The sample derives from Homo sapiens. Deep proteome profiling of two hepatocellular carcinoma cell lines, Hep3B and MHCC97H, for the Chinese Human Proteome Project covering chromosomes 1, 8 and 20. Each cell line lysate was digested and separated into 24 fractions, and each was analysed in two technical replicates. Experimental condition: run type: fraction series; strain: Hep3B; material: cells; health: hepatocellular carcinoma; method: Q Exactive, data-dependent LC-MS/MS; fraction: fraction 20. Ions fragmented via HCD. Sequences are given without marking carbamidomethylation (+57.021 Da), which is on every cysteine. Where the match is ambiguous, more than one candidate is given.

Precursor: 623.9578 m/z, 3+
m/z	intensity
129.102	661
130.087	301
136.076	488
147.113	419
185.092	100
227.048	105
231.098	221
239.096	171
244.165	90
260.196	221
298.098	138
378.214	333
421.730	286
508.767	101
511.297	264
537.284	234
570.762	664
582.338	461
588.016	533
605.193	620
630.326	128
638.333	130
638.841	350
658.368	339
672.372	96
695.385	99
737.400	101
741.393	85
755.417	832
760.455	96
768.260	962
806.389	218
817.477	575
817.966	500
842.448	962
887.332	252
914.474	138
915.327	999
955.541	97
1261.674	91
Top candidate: HCCFYFISPFGHGLK (confidence 0.99)
Modified residues: only the fixed ones
Chemical formula: C88H120N22O20S2
Monoisotopic mass: 1868.8491 Da
Error: +1.3 ppm
Intensity explained: 61%
Source protein: Septin-2 (SEPTIN2, Q15019)
Position in protein: 147-161
Species: Homo sapiens
Order not shown by the fragments: H1-C2, C3-F4, G11-G13
Peak assignments: 147.113 is y1, 260.196 is y2, 511.297 is y5, 658.368 is y6, 755.417 is y7, 378.214 is y7 2+, 842.448 is y8, 421.730 is y8 2+, 955.541 is y9, 298.098 is b2, 605.193 is b4, 768.260 is b5, 915.327 is b6, 129.102 is y1-H2O, 130.087 is y1-NH3, 887.332 is a6, 185.092 is int SP, 136.076 is Y immonium